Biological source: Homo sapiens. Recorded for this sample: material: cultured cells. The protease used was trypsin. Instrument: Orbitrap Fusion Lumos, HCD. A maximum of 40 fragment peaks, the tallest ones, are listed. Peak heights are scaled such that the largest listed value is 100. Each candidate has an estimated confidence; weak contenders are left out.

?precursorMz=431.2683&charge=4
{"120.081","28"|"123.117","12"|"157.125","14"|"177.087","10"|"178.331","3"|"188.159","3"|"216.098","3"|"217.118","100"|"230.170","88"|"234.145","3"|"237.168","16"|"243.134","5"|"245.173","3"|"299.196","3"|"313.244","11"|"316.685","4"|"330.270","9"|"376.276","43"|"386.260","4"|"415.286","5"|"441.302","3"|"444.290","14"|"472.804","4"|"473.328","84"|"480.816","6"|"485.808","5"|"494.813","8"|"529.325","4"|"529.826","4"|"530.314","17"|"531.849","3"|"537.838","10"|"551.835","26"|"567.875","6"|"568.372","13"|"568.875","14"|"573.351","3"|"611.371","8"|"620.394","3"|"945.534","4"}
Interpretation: K[TMT6plex]GDK[TMT6plex]TNFPK[TMT6plex] (confidence 75%); else [TMT6plex]-KGDK[TMT6plex]TNFPK[TMT6plex] (confidence 20%)
Same sequence; the site is what is uncertain.
Protein match: Peptidyl-prolyl cis-trans isomerase FKBP3 (FKBP3, Q00688)
Protein positions: 118-126
Taxon: Homo sapiens
Peak assignments (top candidate):
{"120.081","28" <Imm-F>|"123.117","12" <none>|"157.125","14" <none>|"177.087","10" <none>|"178.331","3" <none>|"188.159","3" <none>|"216.098","3" <int(TN)>|"217.118","100" <none>|"230.170","88" <whole tag>|"234.145","3" <none>|"237.168","16" <y2(2+)>|"243.134","5" <none>|"245.173","3" <none>|"299.196","3" <none>|"313.244","11" <none>|"316.685","4" <none>|"330.270","9" <a1>|"376.276","43" <y1>|"386.260","4" <none>|"415.286","5" <b2>|"441.302","3" <none>|"444.290","14" <b4(2+)>|"472.804","4" <none>|"473.328","84" <y2>|"480.816","6" <none>|"485.808","5" <b5-18(2+)>|"494.813","8" <b5(2+)>|"529.325","4" <none>|"529.826","4" <none>|"530.314","17" <b3>|"531.849","3" <none>|"537.838","10" <none>|"551.835","26" <b6(2+)>|"567.875","6" <none>|"568.372","13" <none>|"568.875","14" <none>|"573.351","3" <none>|"611.371","8" <none>|"620.394","3" <y3>|"945.534","4" <none>}